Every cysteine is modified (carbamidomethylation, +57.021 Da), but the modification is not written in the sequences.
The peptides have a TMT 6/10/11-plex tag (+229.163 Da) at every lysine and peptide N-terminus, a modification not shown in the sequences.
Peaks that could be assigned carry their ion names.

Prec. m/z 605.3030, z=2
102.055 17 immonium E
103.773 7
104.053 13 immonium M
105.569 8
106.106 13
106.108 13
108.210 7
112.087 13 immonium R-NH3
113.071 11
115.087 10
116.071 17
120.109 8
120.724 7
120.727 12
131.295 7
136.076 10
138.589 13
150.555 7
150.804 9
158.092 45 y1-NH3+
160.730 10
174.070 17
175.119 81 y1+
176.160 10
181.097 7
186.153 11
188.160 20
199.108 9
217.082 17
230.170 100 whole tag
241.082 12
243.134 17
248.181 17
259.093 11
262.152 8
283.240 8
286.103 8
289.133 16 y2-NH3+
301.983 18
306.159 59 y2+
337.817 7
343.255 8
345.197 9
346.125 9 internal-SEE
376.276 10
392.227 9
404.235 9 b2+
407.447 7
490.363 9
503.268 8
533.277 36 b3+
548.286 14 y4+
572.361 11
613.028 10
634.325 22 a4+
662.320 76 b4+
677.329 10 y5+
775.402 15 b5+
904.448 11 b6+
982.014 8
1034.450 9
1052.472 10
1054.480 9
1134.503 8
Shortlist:
1. SSEELEMR (confidence 0.99)
Precursor error: +0.4 ppm | Intensity explained: 53% | Cleavages seen: 6 of 7 | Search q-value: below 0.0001 | Order not fixed by the main ion series: S1-S2

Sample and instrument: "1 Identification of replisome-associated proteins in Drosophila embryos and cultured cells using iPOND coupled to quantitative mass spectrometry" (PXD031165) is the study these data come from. The analysed material came from Drosophila melanogaster. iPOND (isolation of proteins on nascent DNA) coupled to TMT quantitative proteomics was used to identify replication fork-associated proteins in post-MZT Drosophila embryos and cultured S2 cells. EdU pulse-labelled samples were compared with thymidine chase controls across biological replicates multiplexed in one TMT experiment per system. Experimental condition: material: whole embryos; time: 3-5 h after egg laying (post-MZT); extract: iPOND streptavidin pull-down of EdU-labelled nascent chromatin; multiplexed conditions: EdU pulse and thymidine chase replicates. The digestion used trypsin. Fragmentation mode: HCD.